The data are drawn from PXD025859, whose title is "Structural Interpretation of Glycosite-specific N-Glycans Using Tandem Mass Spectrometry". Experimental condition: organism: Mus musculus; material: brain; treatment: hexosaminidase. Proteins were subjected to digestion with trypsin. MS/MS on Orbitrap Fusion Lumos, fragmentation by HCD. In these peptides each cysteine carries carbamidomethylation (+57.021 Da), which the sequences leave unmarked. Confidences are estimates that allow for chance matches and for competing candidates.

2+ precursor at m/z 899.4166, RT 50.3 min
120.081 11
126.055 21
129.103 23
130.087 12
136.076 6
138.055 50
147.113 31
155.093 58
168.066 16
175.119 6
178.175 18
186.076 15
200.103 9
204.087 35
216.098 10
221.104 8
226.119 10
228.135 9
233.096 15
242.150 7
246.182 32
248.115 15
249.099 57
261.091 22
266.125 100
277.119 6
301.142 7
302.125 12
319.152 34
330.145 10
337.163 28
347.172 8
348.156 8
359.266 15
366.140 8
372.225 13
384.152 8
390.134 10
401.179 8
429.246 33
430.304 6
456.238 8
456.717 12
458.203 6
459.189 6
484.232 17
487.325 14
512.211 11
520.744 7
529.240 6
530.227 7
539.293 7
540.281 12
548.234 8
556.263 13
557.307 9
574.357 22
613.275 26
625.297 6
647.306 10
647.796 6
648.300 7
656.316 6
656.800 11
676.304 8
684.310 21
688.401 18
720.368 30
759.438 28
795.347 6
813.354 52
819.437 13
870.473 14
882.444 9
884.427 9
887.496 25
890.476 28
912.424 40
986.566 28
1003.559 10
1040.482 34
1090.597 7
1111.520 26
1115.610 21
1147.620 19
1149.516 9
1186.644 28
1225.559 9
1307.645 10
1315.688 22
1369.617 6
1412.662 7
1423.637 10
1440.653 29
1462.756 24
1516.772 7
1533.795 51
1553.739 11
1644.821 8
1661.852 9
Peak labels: y1+ at 147.113; y3+ at 372.225; y4+ at 429.246; y5+ at 557.307; y6+ at 720.368; y7+ at 819.437; y8+ at 890.476; y9+ at 1003.559; y10+ at 1090.597; y11+ at 1147.620; y12+ at 1307.645; b2+ at 261.091; b3+ at 390.134; y1-H2O+ at 129.103; y1-NH3+ at 130.087; y5-NH3+ at 540.281; a2+ at 233.096; Imm-Y at 136.076
Likeliest peptide: MEETCGSIAVYQGPQK, probability 0.99
Chemical formula: C75H120N20O27S2
Matched intensity: 17%
Bond coverage: 13 of 15
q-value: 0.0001
Protein: Ras GTPase-activating protein 2 (Rasa2, P58069)
Protein's organism: Mus musculus
Order taken from the database: M1-E2, P14-Q15